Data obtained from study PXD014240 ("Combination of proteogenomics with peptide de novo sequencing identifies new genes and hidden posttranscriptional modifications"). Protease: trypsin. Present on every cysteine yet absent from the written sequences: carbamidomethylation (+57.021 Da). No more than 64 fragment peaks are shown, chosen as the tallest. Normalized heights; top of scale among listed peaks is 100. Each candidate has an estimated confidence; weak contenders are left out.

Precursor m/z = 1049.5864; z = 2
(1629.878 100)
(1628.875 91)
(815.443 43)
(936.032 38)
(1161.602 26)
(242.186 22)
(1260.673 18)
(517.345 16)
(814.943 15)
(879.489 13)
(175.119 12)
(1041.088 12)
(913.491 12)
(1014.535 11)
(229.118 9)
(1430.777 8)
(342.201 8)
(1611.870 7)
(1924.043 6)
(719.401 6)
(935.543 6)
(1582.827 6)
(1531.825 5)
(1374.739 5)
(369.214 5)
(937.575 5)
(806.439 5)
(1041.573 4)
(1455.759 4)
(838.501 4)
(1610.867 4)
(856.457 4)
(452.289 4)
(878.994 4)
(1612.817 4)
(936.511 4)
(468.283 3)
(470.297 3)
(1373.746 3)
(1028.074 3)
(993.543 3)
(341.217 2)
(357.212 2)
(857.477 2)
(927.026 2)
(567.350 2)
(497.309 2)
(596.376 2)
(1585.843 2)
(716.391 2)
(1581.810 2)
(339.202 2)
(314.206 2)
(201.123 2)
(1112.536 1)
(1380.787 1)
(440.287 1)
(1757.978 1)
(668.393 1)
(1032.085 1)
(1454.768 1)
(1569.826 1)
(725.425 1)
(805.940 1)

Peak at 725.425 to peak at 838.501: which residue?
Between the peaks lies a gap of 113.076, matching leucine or isoleucine (L/I), for which the residue mass is 113.084.

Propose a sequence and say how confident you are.
LDLKPTGLVFTGHSDTLKR, 99%

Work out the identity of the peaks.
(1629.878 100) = y15 M+1
(1628.875 91) = y15
(815.443 43) = ?
(936.032 38) = ?
(1161.602 26) = y10
(242.186 22) = internal LK
(1260.673 18) = y11
(517.345 16) = y4
(814.943 15) = y15(2+)
(879.489 13) = ?
(175.119 12) = y1
(1041.088 12) = prec-NH3(2+)
(913.491 12) = y8
(1014.535 11) = y9
(229.118 9) = b2
(1430.777 8) = y13
(342.201 8) = b3
(1611.870 7) = y15-NH3
(1924.043 6) = b18
(719.401 6) = y6
(935.543 6) = y17(2+)
(1582.827 6) = ?
(1531.825 5) = y14
(1374.739 5) = ?
(369.214 5) = internal PTGL
(937.575 5) = b9
(806.439 5) = y15-NH3(2+)
(1041.573 4) = ?
(1455.759 4) = ?
(838.501 4) = b8
(1610.867 4) = y15-H2O
(856.457 4) = y7
(452.289 4) = b4-H2O
(878.994 4) = y16(2+)
(1612.817 4) = ?
(936.511 4) = ?
(468.283 3) = internal PTGLV
(470.297 3) = b4
(1373.746 3) = y12
(1028.074 3) = ?
(993.543 3) = ?
(341.217 2) = ?
(357.212 2) = internal DLK
(857.477 2) = ?
(927.026 2) = y17-NH3(2+)
(567.350 2) = b5
(497.309 2) = ?
(596.376 2) = ?
(1585.843 2) = ?
(716.391 2) = ?
(1581.810 2) = b15
(339.202 2) = ?
(314.206 2) = a3
(201.123 2) = a2
(1112.536 1) = ?
(1380.787 1) = ?
(440.287 1) = internal LKPT
(1757.978 1) = ?
(668.393 1) = b6
(1032.085 1) = ?
(1454.768 1) = ?
(1569.826 1) = ?
(725.425 1) = b7
(805.940 1) = y15-H2O(2+)